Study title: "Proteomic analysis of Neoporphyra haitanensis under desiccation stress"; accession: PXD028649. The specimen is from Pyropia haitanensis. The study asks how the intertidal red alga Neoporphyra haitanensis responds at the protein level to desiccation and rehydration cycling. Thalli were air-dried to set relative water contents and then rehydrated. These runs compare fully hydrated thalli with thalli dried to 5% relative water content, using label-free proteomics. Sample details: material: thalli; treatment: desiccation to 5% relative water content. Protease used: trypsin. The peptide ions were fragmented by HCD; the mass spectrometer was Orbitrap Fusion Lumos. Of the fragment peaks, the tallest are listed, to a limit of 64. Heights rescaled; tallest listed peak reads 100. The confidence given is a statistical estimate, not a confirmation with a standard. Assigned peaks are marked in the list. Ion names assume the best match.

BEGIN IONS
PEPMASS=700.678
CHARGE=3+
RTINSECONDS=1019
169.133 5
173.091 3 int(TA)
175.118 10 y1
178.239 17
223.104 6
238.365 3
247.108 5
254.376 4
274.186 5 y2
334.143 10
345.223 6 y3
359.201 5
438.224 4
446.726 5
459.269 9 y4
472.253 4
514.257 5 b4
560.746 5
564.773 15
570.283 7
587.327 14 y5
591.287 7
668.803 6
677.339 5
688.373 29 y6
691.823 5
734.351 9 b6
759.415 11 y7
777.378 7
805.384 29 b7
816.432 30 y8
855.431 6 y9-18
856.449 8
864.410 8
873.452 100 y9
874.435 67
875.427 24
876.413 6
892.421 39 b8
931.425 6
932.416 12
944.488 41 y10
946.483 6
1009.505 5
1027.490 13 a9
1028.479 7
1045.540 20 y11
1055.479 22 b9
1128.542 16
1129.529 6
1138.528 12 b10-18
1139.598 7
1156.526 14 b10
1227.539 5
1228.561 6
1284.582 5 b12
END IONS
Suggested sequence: LRDEYGASYTAGGATQNAVR
Est. probability: 0.99
Calculated mass: 2099.0032 Da; Share of listed intensity explained: 58%; Source protein: Uncharacterized protein (I4F81_006778, A0ACC3C366); Position in protein: 61-80; Precursor neutral mass: 2099.012 Da; Order not shown by the fragments: L1-E4, Y5-G6